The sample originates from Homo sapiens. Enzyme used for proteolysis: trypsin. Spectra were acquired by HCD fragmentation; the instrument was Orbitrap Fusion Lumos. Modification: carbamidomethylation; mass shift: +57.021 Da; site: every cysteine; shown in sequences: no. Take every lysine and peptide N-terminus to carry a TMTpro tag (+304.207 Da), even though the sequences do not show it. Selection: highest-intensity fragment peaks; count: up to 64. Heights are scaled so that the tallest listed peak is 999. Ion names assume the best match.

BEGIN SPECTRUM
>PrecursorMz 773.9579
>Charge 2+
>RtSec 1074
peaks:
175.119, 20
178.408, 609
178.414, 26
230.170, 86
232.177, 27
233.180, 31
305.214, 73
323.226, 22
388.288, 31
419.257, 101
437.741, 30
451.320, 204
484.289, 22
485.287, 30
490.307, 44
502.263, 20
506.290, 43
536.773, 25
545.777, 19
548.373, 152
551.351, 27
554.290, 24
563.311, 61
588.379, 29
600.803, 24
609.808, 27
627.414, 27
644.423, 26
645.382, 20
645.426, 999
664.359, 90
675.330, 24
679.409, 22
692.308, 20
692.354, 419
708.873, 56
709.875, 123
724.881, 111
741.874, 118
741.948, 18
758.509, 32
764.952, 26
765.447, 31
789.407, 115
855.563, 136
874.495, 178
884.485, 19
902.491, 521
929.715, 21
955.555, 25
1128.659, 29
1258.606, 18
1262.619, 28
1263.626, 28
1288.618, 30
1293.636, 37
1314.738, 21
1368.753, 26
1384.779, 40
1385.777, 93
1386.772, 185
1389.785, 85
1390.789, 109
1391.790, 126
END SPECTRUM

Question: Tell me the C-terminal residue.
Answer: Lysine, K.

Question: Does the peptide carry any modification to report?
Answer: None to report.

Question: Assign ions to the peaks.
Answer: y1 = 451.320, y2 = 548.373, y3 = 645.426, y4 = 758.509, y5 = 855.563, y8 = 1128.659, b1 = 419.257, b2 = 506.290, b3 = 563.311, b4 = 692.354, b5 = 789.407, b6 = 902.491, y3-H2O = 627.414, y6-NH3++ = 484.289, b4-NH3 = 675.330, b6-H2O = 884.485, a4 = 664.359, a6 = 874.495, precursor-H2O++ = 764.952, precursor-NH3++ = 765.447, cleaved tag = 305.214

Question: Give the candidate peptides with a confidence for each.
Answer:
- NSGEPLPPK	0.99

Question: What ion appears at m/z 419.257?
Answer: What appears at m/z 419.257 is b1, namely the first residue (N), charge 1+.

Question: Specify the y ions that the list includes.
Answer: y1, y2, y3, y4, y5 and y8.

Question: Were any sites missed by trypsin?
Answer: The peptide contains none.

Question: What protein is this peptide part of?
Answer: SH3 and PX domain-containing protein 2B (SH3PXD2B, A1X283), residues 278 to 286.